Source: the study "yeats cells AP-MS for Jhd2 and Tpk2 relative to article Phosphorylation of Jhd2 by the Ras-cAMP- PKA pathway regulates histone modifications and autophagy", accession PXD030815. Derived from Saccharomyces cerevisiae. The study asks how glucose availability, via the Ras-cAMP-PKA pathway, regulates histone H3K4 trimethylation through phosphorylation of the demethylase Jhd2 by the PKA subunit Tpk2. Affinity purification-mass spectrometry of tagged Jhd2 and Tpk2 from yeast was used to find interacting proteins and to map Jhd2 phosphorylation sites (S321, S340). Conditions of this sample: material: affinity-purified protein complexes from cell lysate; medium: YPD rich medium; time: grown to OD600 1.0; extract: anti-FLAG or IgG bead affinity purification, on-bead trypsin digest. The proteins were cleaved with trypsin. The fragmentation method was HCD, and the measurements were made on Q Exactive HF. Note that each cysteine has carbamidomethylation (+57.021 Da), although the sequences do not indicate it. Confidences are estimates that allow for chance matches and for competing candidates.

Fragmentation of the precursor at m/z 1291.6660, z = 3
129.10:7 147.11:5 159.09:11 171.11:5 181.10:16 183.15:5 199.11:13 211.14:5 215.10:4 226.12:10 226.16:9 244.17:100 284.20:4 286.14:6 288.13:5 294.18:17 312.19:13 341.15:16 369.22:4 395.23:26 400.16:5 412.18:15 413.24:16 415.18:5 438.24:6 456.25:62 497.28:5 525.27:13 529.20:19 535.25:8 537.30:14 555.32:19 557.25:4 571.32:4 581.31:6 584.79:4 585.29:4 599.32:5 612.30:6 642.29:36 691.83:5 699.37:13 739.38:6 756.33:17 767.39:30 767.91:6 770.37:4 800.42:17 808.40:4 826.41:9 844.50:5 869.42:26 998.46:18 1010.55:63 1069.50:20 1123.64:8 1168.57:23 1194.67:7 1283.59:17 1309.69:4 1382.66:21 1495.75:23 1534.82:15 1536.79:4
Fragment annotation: 147.11 is y1, 244.17 is y2, 456.25 is y4, 555.32 is y5, 699.37 is y7, 800.42 is y8, 1010.55 is y10, 1123.64 is y11, 1194.67 is y12, 1309.69 is y13, 1534.82 is y15, 767.91 is y15²⁺, 400.16 is b3, 529.20 is b4, 642.29 is b5, 756.33 is b6, 869.42 is b7, 998.46 is b8, 1069.50 is b9, 535.25 is b9²⁺, 1168.57 is b10, 584.79 is b10²⁺, 1283.59 is b11, 1382.66 is b12, 691.83 is b12²⁺, 1495.75 is b13, 129.10 is y1-H2O, 226.16 is y2-H2O, 438.24 is y4-H2O, 537.30 is y5-H2O, 171.11 is int(AV), 181.10 is int(PT-H2O), 183.15 is int(IP-CO), 199.11 is int(PT), 211.14 is int(IP), 215.10 is int(VD), 226.12 is int(PQ), 286.14 is int(AVD), 288.13 is int(TW), 294.18 is int(IPT-H2O), 312.19 is int(IPT), 341.15 is int(PQD), 369.22 is int(PITG), 412.18 is int(PQDA), 413.24 is int(IEAV), 415.18 is int(EAVD), 525.27 is int(PQDAL), 599.32 is int(PTITW), 159.09 is immonium W, 585.29 is b10²⁺ M+1
Interpretation: FDHEINIEAVDVIPTITWGTSPQDALPITGSVPDPK
Match confidence: fairly high, 90%
Modifications: none; Formula: C175H270N42O57; Precursor mass error: +6.2 ppm; Explained intensity: 87%; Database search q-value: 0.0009; Protein: 3-isopropylmalate dehydratase (LEU1, P07264); Protein positions: 286-321; Protein's organism: Saccharomyces cerevisiae; Residues the ladder does not order: F1-H3, P14-S21, P22-Q23, P27-I28, G30-S31, P33-D34